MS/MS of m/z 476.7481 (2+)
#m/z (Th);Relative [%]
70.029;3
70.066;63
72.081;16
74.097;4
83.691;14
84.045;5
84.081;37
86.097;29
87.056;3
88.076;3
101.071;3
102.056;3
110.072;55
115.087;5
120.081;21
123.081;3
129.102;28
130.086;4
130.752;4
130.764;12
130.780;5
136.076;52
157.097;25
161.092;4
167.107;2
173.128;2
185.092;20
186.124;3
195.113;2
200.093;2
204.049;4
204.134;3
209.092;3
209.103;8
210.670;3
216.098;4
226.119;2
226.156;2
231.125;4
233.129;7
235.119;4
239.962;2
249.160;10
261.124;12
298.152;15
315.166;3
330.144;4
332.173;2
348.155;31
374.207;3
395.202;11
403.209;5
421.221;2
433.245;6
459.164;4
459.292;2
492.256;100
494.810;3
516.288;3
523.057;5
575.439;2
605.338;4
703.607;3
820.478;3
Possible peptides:
* SPYIPPHAA: 0.99
Explained intensity: 64% | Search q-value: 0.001 | Measured neutral mass: 951.482 Da | Stretches of unproven order: S1-P2
Marked peaks:
- immonium P, 70.066
- immonium L/I, 86.097
- immonium H, 110.072
- immonium Y, 136.076
- a2, 157.097
- y2, 161.092
- b2, 185.092
- internal-PP, 195.113
- internal-HA, 209.103
- internal-PY-CO, 233.129
- internal-PH, 235.119
- internal-PY, 261.124
- y3, 298.152
- b3-H2O, 330.144
- internal-PPH, 332.173
- b3, 348.155
- internal-PYI, 374.207
- y4, 395.202
- internal-PPHA, 403.209
- y5, 492.256
- y6, 605.338

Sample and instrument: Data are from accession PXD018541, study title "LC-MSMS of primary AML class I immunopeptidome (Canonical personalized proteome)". The biological material was derived from Homo sapiens. Recorded for this sample: material: leukemic blasts; clinical group: acute myeloid leukemia; extract: MHC class I peptides. The analysis was done without digesting the sample with a protease. For these measurements the instrument was Q Exactive HF.